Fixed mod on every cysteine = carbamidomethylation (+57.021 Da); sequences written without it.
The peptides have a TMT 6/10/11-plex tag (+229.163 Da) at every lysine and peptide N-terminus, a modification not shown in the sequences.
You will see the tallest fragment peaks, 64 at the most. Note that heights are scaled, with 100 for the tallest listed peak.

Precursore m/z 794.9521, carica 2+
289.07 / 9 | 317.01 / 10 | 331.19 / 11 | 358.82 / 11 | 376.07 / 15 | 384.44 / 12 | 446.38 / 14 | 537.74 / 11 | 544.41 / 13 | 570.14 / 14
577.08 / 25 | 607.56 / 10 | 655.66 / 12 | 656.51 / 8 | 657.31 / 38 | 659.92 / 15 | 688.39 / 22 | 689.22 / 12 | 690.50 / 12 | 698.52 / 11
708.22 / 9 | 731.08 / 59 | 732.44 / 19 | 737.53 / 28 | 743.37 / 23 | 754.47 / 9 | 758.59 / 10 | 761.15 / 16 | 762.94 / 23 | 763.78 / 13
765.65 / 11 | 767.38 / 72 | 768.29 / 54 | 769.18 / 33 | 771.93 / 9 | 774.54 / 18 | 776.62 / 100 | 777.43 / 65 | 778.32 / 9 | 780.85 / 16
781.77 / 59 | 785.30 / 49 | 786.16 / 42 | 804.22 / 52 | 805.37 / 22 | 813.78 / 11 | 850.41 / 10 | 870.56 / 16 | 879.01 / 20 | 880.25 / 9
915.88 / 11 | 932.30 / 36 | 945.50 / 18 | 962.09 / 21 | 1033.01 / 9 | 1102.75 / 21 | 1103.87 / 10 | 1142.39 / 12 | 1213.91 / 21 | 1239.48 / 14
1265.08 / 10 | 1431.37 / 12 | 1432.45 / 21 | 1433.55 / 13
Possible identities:
  EQTTDQPLAK - 99%
Precursor error: +1.4 ppm | Matched intensity: 20% | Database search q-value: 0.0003 | Protein match: Mucosa-associated lymphoid tissue lymphoma translocation protein 1 (MALT1, Q9UDY8) | Species: Homo sapiens
Peak annotations: y1 at 376.07; y4 at 657.31; y5 at 785.30; y8 at 1102.75; b5 at 804.22; b6 at 932.30; b8 at 1142.39; b3-18 at 570.14; a1 at 331.19; b5 13C at 805.37; y8 13C at 1103.87

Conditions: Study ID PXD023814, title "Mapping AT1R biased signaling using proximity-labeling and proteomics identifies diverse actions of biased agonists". The specimen is from Homo sapiens. Sample details: material: cells (streptavidin-enriched proximity-labeled proteins); genotype: doxycycline-inducible AT1R-APEX overexpression; extract: biotin-streptavidin enrichment; method: TMT multiplexed labeling, Orbitrap. Proteolytic enzyme: trypsin. Fragmented using CID. Low-resolution MS/MS; allow 0.5 m/z on fragment masses.